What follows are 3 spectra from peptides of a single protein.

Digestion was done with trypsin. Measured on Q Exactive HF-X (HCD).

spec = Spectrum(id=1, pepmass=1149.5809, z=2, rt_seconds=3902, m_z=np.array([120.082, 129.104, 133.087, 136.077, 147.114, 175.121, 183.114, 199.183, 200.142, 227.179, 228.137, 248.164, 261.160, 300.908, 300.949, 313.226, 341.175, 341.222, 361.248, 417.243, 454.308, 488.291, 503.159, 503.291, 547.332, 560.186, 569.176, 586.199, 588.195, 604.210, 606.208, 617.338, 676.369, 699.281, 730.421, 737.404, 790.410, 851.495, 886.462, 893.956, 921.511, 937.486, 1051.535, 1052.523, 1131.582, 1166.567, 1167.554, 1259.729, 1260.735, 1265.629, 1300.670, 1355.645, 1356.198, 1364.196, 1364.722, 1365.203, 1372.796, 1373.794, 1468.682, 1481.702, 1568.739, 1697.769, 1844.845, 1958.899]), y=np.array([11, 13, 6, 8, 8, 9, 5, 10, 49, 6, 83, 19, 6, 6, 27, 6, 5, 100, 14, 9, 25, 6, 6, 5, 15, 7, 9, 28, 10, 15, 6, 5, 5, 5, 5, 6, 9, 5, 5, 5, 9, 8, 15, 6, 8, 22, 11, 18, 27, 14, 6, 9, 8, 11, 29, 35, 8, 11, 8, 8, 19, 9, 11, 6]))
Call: NIIIFESDTVDNFNEWLTK [99%]
Ion assignments: immonium F at 120.082 | y1-H2O at 129.104 | y1 at 147.114 | int. II-CO at 199.183 | a2 at 200.142 | int. II at 227.179 | b2 at 228.137 | y2 at 248.164 | int. IF at 261.160 | a3 at 313.226 | b3 at 341.222 | y3 at 361.248 | b4 at 454.308 | int. IIFE at 503.291 | y4 at 547.332 | y5 at 676.369 | b6 at 730.421 | y6 at 790.410 | y7 at 937.486 | y8 at 1051.535 | y9 at 1166.567 | y10 at 1265.629 | y12 at 1481.702 | y13 at 1568.739 | y14 at 1697.769 | y15 at 1844.845

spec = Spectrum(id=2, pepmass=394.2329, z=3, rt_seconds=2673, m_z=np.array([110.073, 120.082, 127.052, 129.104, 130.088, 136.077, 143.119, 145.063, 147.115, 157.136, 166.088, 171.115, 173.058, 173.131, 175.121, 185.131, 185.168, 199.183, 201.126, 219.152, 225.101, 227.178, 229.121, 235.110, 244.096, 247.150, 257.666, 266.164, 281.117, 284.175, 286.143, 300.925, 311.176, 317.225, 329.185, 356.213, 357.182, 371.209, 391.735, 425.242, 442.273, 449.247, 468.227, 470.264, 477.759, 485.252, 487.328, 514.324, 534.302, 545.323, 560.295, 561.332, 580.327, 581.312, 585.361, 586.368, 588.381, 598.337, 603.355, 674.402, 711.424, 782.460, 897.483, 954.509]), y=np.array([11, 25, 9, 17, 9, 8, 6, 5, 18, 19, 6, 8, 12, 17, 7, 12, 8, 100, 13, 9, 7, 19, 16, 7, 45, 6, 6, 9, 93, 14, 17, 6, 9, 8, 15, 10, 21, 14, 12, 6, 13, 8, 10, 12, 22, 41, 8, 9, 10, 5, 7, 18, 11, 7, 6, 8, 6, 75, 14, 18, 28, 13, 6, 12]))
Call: LLGDALLNSHK [99%]
Ion assignments: immonium H at 110.073 | y1-H2O at 129.104 | y1-NH3 at 130.088 | int. LG-CO at 143.119 | int. GD-CO at 145.063 | y1 at 147.115 | int. AL-CO at 157.136 | int. LG at 171.115 | int. GD at 173.058 | int. AL at 185.131 | a2 at 199.183 | int. SH at 225.101 | b2 at 227.178 | int. GDA at 244.096 | y2-H2O at 266.164 | y2 at 284.175 | int. LGD at 286.143 | y6²⁺ at 356.213 | int. LGDA at 357.182 | y3 at 371.209 | y7²⁺ at 391.735 | a5 at 442.273 | y8²⁺ at 449.247 | y4-NH3 at 468.227 | b5 at 470.264 | y9²⁺ at 477.759 | y4 at 485.252 | y10²⁺ at 534.302 | y5-H2O at 580.327 | y5-NH3 at 581.312 | y5 at 598.337 | y6 at 711.424 | y7 at 782.460 | y8 at 897.483 | y9 at 954.509

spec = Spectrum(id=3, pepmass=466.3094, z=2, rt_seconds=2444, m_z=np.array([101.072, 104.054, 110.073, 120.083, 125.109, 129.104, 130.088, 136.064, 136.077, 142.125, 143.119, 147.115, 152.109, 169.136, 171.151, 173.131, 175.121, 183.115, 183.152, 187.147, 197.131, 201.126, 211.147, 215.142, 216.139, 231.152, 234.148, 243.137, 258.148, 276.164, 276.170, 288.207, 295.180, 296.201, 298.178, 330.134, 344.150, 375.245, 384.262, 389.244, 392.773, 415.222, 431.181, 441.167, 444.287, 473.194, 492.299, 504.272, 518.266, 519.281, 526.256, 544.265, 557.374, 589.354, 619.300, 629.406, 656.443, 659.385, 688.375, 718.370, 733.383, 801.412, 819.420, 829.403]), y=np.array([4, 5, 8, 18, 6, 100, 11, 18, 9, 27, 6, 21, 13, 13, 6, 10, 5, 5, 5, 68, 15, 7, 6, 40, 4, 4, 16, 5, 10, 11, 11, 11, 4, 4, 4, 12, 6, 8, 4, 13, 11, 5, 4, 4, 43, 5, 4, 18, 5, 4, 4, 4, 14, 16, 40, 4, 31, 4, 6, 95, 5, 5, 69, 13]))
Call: FKVIPISK [99%]
Ion assignments: immonium F at 120.083 | y1-H2O at 129.104 | y1-NH3 at 130.088 | y1 at 147.115 | y2-H2O at 216.139 | y2 at 234.148 | b3 at 375.245 | y7-NH3²⁺ at 384.262 | y7²⁺ at 392.773 | y4 at 444.287 | y5 at 557.374 | y6 at 656.443

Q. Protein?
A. isochorismate synthase (KII88_06265, A0AB35G0D2, Leuconostoc gelidum).

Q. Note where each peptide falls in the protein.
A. NIIIFESDTVDNFNEWLTK (92-110), FKVIPISK (111-118), LLGDALLNSHK (227-237).

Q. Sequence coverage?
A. 10% (38 of 397 residues).